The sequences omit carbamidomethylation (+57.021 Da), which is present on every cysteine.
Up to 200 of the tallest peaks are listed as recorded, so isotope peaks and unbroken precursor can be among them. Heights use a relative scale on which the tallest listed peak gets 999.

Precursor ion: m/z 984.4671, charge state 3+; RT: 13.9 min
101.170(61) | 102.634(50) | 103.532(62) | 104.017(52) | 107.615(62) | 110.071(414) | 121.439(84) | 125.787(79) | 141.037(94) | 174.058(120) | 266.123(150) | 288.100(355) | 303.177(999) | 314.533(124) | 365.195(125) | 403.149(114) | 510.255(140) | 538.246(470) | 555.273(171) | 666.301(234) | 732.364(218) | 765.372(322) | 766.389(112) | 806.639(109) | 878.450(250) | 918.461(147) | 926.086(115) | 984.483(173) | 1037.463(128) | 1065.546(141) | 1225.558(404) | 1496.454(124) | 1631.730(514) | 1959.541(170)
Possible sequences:
#1 [Acetyl]-MNLHQVLTGAVNPGDHCFSVGSIGDQR | fairly high, 90%
Modifications: acetylation on the N-terminus
Calculated mass: 2950.3814 Da
Precursor error: -0.7 ppm
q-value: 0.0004
Precursor neutral mass: 2950.379 Da
Ion assignments: 110.071 Imm-H, 174.058 b1, 266.123 int HQ, 288.100 b2, 303.177 y2, 365.195 int NLH, 510.255 b9-NH3++, 538.246 b4, 666.301 b5, 732.364 y7, 765.372 b6, 878.450 b7, 918.461 y9, 1037.463 y20++, 1065.546 y10, 1225.558 y11, 1631.730 y15

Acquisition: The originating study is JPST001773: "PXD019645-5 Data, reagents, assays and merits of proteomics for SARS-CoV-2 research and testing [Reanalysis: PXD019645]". The digesting enzyme was trypsin. Spectra were acquired on Orbitrap Fusion Lumos.